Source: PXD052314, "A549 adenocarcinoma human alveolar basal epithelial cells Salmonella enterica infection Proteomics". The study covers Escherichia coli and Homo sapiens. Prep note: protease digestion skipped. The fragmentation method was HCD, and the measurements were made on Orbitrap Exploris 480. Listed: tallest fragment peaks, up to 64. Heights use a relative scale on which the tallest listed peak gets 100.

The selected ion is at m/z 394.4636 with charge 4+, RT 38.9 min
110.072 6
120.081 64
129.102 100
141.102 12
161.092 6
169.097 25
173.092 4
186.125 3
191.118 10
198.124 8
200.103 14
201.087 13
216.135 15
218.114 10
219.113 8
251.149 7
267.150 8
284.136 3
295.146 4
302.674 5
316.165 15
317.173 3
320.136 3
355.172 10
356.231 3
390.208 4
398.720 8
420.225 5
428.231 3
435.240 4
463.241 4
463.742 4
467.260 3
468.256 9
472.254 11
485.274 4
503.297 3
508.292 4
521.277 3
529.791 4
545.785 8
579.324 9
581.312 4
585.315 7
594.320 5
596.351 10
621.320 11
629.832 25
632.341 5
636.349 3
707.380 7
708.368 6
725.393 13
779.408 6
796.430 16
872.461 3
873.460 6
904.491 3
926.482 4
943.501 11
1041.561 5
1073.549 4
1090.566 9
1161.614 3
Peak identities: y2 = 218.114; y3 = 355.172; y4 = 468.256; y5 = 596.351; y6 = 725.393; y7 = 796.430; y7 2+ = 398.720; y8 = 943.501; y8 2+ = 472.254; y9 = 1090.566; y9 2+ = 545.785; y10 = 1161.614; y10 2+ = 581.312; y11 2+ = 629.832; y11 3+ = 420.225; b5 = 485.274; b6 = 632.341; b7 = 779.408; b7 2+ = 390.208; y2-H2O = 200.103; y2-NH3 = 201.087; y5-NH3 = 579.324; y6-H2O = 707.380; y6-NH3 = 708.368; y8-NH3 = 926.482; y8-H2O 2+ = 463.241; y8-NH3 2+ = 463.742; y9-NH3 = 1073.549; y11-NH3 2+ = 621.320; b5-H2O = 467.260; a2 = 161.092; internal PA-CO = 141.102; internal PA = 169.097; internal AF-CO = 191.118; internal SK-H2O = 198.124; internal SK = 216.135; internal AF = 219.113; internal LH = 251.149; internal FF-CO = 267.150; internal FF = 295.146; internal PAF = 316.165; Imm-H = 110.072; Imm-F = 120.081
Top hit: TSKPAFFAEKLHQA (near certain, 99%)
Formula: C73H111N19O20
Protein: Annexin A1 (ANXA1, P04083)
Position in protein: 272-285
Taxon: Homo sapiens
Neutral mass: 1573.825 Da